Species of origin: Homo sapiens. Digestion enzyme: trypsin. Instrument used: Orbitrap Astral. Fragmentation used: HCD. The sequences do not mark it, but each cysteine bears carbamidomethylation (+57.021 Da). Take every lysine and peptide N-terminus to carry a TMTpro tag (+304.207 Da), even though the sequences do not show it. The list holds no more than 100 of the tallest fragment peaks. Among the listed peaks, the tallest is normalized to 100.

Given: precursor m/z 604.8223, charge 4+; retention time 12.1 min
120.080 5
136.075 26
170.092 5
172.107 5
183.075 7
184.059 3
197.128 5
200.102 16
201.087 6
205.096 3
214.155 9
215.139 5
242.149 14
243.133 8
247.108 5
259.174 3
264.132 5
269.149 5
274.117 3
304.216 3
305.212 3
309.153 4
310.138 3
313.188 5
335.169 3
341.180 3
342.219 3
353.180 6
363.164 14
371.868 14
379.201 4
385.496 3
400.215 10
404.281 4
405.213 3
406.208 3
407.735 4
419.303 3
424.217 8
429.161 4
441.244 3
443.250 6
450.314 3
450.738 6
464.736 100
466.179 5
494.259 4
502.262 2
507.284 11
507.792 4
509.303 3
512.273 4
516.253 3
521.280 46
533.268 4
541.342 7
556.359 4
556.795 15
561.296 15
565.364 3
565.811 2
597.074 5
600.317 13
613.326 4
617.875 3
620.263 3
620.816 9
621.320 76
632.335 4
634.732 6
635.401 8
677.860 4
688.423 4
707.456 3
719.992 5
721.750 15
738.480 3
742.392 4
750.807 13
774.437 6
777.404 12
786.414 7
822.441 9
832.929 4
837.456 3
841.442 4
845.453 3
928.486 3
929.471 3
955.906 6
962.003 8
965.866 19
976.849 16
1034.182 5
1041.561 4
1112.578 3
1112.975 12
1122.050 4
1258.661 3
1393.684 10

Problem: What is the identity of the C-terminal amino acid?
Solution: L/I = leucine or isoleucine.

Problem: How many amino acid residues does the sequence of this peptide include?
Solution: 18 residues long.

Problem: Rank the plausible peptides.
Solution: VHEEEIAELQAQIQYAQI, 99%

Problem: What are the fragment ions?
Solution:
Imm-Y	136.075
int. QA-CO	172.107
int. AE-H2O	183.075
int. QA	200.102
int. AE	201.087
y2-H2O	242.149
y2-NH3	243.133
tag ion	305.212
y3-H2O	313.188
int. QYA	363.164
b4++	400.215
b1	404.281
int. IQY	405.213
int. LQAQ	441.244
b5++	464.736
y4	494.259
b6-H2O++	512.273
b6++	521.280
int. QIQY	533.268
b2	541.342
b7++	556.795
precursor-H2O++++	600.317
b8++	621.320
b9++	677.860
b11++	777.404
b12-NH3++	832.929
b12++	841.442
b14++	962.003
b6	1041.561
b7	1112.578